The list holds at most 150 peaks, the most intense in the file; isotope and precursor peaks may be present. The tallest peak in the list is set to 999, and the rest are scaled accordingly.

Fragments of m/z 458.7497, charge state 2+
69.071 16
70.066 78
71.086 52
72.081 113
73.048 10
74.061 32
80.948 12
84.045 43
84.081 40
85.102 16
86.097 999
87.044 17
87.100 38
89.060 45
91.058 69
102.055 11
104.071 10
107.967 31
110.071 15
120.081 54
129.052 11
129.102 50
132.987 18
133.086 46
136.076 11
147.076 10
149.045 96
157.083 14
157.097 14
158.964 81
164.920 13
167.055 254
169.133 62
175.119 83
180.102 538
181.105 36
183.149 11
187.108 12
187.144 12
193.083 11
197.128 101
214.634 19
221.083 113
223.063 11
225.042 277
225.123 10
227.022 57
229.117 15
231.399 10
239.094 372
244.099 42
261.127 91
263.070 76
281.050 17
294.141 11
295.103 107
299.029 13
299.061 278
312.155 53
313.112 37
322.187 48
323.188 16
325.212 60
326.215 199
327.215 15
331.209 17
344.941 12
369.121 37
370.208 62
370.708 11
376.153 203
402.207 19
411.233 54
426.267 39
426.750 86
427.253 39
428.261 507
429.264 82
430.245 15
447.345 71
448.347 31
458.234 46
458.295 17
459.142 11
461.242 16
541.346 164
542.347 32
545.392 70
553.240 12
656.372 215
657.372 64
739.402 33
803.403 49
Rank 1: IM[Oxidation]DIPGVR
How sure: very high, 99%
Modifications: oxidation on M2
Precursor error: +0.1 ppm
Backbone bonds with an ion: 6 of 7
Ion assignments:
* 175.119 = y1
* 331.209 = y3
* 428.261 = y4
* 214.634 = y4++
* 541.346 = y5
* 656.372 = y6
* 803.403 = y7
* 402.207 = y7++
* 261.127 = b2
* 376.153 = b3
* 411.233 = y4-NH3
* 370.208 = y7-CH4SO++
* 197.128 = b2-CH4SO
* 312.155 = b3-CH4SO
* 426.750 = prec-CH4SO++
* 70.066 = imm(P)
* 72.081 = imm(V)
* 86.097 = imm(L/I)
* 87.100 = imm(L/I) iso1
* 370.708 = y7-CH4SO++ iso1
* 427.253 = prec-CH4SO++ iso1
* 429.264 = y4 iso1
* 542.347 = y5 iso1
* 657.372 = y6 iso1

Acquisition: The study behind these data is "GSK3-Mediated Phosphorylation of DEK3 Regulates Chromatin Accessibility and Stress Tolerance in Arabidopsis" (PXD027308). The sample originates from Arabidopsis thaliana. Experimental condition: material: seedling nuclei; time: 10 days old; genotype: DEK3 T313D-GFP (phospho-mimic); treatment: GFP immunoprecipitation; extract: anti-GFP pull-down of cross-linked nuclear extract. Enzyme used for proteolysis: trypsin. The instrument was Q Exactive, and the fragmentation method was HCD.